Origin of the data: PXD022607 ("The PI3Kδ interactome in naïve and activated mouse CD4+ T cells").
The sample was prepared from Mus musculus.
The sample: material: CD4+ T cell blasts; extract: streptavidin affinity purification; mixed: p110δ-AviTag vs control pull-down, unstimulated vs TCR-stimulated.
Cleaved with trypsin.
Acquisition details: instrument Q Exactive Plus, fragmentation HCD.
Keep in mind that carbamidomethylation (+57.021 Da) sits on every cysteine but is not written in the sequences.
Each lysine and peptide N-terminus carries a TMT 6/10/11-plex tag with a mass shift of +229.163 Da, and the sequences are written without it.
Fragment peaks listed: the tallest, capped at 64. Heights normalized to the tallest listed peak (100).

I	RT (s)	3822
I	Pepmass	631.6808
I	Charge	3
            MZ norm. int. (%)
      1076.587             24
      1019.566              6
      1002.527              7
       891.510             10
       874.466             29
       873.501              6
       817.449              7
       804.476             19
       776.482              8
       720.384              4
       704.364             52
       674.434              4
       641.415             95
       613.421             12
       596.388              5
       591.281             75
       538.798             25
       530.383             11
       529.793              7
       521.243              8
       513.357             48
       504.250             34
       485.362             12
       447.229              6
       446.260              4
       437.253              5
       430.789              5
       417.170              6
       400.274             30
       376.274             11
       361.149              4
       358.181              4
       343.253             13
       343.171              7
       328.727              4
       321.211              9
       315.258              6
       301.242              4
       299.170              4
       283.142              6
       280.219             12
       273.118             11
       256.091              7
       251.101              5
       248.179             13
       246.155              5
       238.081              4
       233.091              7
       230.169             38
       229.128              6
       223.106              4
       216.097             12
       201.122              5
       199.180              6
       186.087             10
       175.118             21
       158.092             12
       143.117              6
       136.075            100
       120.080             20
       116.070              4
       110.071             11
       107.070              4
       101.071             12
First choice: LGLQYSQGLISGSNAR
How sure: secure, 99%
Modifications: only the fixed ones
Chemical formula: C79[13C]4H138N23[15N]O26
Explained intensity: 78%
Cleavages seen: 14 of 15
Species: Mus musculus
Residues the ladder does not order: S13-N14
Peak identities:
| m/z | ion |
|---|---|
| 136.075 | immonium Y |
| 641.415 | b4 |
| 591.281 | y6 |
| 704.364 | y7 |
| 513.357 | b3 |
| 230.169 | whole tag |
| 504.250 | y5 |
| 400.274 | b2 |
| 874.466 | y9 |
| 1076.587 | b8 |
| 175.118 | y1 |
| 804.476 | b5 |
| 343.253 | b1 |
| 158.092 | y1-NH3 |
| 485.362 | a3 |
| 216.097 | int. SQ |
| 101.071 | immonium Q |
| 613.421 | a4 |
| 273.118 | int. SQG |
| 891.510 | b6 |
| 186.087 | int. QG |
| 776.482 | a5 |
| 343.171 | y3-NH3 |
| 817.449 | y8 |
| 233.091 | int. YS-H2O |
| 1002.527 | y10 |
| 873.501 | b6-H2O |
| 447.229 | y4 |
| 229.128 | y2-NH3 |
| 315.258 | a1 |
| 1019.566 | b7 |
| 251.101 | int. YS |
| 246.155 | y2 |
| 201.122 | int. IS |
| 223.106 | int. YS-CO |
| 299.170 | int. GLQ |